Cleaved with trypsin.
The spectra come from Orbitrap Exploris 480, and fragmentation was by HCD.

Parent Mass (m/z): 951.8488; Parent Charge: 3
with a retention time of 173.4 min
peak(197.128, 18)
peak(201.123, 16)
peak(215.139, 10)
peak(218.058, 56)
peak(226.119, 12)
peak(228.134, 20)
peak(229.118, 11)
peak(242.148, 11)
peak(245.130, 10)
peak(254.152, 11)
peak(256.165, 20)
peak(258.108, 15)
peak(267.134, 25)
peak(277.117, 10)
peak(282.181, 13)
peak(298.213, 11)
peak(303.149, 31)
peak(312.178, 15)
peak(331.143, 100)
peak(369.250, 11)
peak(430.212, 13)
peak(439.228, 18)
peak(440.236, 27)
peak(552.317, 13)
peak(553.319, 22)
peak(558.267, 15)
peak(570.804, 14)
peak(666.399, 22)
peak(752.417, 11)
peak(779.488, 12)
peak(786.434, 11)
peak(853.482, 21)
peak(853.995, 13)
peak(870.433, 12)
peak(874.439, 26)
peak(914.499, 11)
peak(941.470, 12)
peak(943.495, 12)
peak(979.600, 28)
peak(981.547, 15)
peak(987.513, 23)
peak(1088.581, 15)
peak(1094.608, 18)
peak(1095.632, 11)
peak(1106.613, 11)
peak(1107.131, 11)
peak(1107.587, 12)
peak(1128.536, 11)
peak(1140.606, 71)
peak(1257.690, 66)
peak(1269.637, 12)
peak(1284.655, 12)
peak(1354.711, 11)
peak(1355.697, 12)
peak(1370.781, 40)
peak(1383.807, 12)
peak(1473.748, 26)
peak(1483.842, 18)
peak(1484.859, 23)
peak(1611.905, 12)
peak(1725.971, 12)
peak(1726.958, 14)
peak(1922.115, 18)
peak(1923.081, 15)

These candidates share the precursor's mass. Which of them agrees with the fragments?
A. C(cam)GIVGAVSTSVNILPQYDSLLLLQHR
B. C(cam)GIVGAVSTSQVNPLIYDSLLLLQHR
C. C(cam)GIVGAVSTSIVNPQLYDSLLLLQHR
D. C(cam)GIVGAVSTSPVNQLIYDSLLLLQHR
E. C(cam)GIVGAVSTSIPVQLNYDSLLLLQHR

The answer is D, C(cam)GIVGAVSTSPVNQLIYDSLLLLQHR. Matched b and y ion counts: 12 for A, 14 for B, 14 for C, 16 for D and 12 for E.

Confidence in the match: almost certain
Assignments: 312.178 is y2+; 440.236 is y3+; 553.319 is y4+; 666.399 is y5+; 779.488 is y6+; 979.600 is y8+; 1257.690 is y10+; 1370.781 is y11+; 1483.842 is y12+; 1611.905 is y13+; 1725.971 is y14+; 1922.115 is y16+; 218.058 is b2+; 331.143 is b3+; 430.212 is b4+; 558.267 is b6+; 303.149 is a3+; 197.128 is internal PV; 201.123 is internal SL; 228.134 is internal VGA; 242.148 is internal QL; 439.228 is internal PVNQ; 552.317 is internal PVNQL